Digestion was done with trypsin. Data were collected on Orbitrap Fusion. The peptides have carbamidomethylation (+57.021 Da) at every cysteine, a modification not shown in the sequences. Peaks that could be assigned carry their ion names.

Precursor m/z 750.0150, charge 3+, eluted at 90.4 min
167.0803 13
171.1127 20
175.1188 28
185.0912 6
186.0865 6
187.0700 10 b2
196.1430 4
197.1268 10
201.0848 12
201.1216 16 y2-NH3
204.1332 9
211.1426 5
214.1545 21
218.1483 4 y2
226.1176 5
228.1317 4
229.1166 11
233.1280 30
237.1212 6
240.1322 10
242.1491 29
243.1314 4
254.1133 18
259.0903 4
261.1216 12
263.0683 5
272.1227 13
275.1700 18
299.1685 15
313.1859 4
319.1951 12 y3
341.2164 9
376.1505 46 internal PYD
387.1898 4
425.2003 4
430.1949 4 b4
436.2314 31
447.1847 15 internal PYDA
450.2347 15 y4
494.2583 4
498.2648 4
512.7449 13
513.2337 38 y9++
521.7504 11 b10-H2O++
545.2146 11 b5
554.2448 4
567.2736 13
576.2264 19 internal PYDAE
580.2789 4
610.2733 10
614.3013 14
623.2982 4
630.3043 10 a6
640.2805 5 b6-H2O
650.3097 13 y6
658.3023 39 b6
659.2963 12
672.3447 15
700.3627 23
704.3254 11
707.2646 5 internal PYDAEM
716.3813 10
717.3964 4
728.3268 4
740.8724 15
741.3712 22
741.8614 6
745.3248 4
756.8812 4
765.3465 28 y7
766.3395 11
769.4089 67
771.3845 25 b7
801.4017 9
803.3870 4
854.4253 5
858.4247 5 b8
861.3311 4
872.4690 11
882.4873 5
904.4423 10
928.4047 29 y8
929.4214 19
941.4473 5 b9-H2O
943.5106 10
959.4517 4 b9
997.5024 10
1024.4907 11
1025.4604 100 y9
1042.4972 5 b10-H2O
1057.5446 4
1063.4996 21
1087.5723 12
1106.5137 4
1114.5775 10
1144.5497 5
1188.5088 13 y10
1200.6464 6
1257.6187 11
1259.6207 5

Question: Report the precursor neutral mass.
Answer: Using (m/z − 1.00728) × 3, the mass is 2247.023 Da.

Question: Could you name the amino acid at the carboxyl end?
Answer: K = lysine.

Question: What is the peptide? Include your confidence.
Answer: ADKDDILSTTYPYDAEMTAK
Confidence in the match: near certain, 99%
Next best: none

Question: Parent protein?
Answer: NDP-polyphosphate phosphotransferase 3 (SPO1727, Q5LSN8, Ruegeria pomeroyi), residues 40 to 59.

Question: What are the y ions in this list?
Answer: y2, y3, y4, y6, y7, y8, y9 and y10.

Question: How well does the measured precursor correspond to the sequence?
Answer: Computed m/z 750.0157, giving -0.9 ppm error.

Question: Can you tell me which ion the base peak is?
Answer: m/z 1025.4604 is due to y9, that is, the last 9 residues (PYDAEMTAK), charge 1+.